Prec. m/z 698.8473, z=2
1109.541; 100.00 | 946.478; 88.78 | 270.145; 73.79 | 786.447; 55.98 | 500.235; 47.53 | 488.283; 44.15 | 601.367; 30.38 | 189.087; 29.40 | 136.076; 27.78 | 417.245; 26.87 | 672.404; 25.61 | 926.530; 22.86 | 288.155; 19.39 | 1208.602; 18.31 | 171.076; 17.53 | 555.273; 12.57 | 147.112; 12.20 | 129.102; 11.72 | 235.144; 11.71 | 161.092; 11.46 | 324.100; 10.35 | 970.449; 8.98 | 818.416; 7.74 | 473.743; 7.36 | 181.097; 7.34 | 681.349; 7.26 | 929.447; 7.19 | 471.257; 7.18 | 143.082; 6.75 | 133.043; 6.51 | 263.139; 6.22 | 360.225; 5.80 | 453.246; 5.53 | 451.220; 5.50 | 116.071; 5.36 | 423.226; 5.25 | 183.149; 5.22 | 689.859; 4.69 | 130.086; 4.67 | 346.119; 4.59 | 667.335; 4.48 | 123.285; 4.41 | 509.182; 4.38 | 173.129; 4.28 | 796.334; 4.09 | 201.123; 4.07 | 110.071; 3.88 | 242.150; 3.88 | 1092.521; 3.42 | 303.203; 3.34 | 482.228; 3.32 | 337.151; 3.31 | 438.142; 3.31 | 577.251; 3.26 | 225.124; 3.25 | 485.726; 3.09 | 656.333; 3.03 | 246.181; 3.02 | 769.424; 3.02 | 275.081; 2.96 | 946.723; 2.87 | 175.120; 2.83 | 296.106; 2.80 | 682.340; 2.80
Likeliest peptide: STVYC(cam)NAIAGGGVK [99%]
Error: -1.1 ppm | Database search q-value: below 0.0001
Peaks accounted for: 129.10 -> y1-H2O, 130.09 -> y1-NH3, 133.04 -> imm. C(cam), 136.08 -> imm. Y, 147.11 -> y1, 161.09 -> a2, 171.08 -> b2-H2O, 173.13 -> internal-TV-CO, 189.09 -> b2, 201.12 -> internal-TV, 235.14 -> internal-VY-CO, 242.15 -> internal-IAG, 246.18 -> y2, 263.14 -> internal-VY, 270.15 -> b3-H2O, 275.08 -> internal-C(cam)N, 288.16 -> b3, 296.11 -> internal-YC(cam)-CO, 303.20 -> y3, 324.10 -> internal-YC(cam), 346.12 -> internal-C(cam)NA, 360.23 -> y4, 417.25 -> y5, 423.23 -> a4, 438.14 -> internal-YC(cam)N, 451.22 -> b4, 471.26 -> y6-NH3, 473.74 -> y10^2+, 488.28 -> y6, 509.18 -> internal-YC(cam)NA, 555.27 -> y11^2+, 601.37 -> y7, 672.40 -> y8, 769.42 -> y9-NH3, 786.45 -> y9, 796.33 -> b7, 929.45 -> y10-NH3, 946.48 -> y10, 1092.52 -> y11-NH3, 1109.54 -> y11, 1208.60 -> y12

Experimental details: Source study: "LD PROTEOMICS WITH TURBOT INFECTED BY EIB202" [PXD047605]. The sample material stems from Scophthalmus maximus. Experimental condition: material: liver lipid droplets; time: 48 hours post-injection; treatment: PBS injection (control). Proteins were cut into peptides with trypsin. Mass spectrometer: Q Exactive HF. Fragmentation method: HCD.